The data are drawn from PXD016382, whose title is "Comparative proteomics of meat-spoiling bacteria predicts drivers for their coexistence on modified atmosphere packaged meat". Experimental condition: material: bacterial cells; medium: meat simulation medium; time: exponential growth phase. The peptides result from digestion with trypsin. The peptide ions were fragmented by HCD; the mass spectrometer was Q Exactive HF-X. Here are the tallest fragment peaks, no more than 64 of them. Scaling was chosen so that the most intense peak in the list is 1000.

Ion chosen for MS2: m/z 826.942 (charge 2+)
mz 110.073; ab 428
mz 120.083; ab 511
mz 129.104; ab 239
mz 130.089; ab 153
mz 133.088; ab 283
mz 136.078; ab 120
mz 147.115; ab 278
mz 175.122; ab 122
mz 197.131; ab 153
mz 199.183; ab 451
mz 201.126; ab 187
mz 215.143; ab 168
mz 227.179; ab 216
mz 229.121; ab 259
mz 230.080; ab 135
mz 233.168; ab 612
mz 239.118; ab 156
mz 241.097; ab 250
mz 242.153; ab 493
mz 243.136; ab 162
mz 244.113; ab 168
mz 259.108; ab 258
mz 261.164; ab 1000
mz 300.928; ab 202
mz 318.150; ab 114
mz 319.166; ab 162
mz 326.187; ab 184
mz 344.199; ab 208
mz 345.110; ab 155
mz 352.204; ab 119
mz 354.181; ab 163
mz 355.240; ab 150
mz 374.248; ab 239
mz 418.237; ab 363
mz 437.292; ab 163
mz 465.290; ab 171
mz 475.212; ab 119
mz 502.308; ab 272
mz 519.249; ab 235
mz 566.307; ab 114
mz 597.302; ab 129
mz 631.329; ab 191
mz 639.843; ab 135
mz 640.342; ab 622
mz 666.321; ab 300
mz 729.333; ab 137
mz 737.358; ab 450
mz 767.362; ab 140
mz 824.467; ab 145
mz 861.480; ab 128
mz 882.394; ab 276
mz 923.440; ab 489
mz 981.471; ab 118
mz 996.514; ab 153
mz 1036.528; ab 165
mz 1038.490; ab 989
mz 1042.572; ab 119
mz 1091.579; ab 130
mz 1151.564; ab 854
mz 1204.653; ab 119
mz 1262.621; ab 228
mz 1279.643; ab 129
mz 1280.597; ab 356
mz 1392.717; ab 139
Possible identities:
1. FLLQIGVDEEQAYK | very strong
Modifications: none
Chemical formula: C76H117N17O24
Calculated mass: 1651.8457 Da
Matched intensity: 39%
Cleavages seen: 8 of 13
Protein's organism: Brochothrix thermosphacta
Stretches of unproven order: F1-L2, E9-Y13
Peak identities: b2 261.164 | y9 1038.490 | y10 1151.564 | a2 233.168 | imm. F 120.083 | y1 147.115 | y7 882.394 | b4 502.308 | y1-18 129.104 | b3 374.248 | y11-17 1262.621 | y1-17 130.089 | int LLQ 355.240 | y6 767.362 | y12 1392.717 | y11 1279.643 | imm. Y 136.078 | y8 981.471
Likely interfering peptide: GGGSIEDLWAFNEEK (2+), giving b4 259.108 | y4 519.249 | y5 666.321 | y6 737.358 | y7 923.440 | y8 1036.528 | y10 1280.597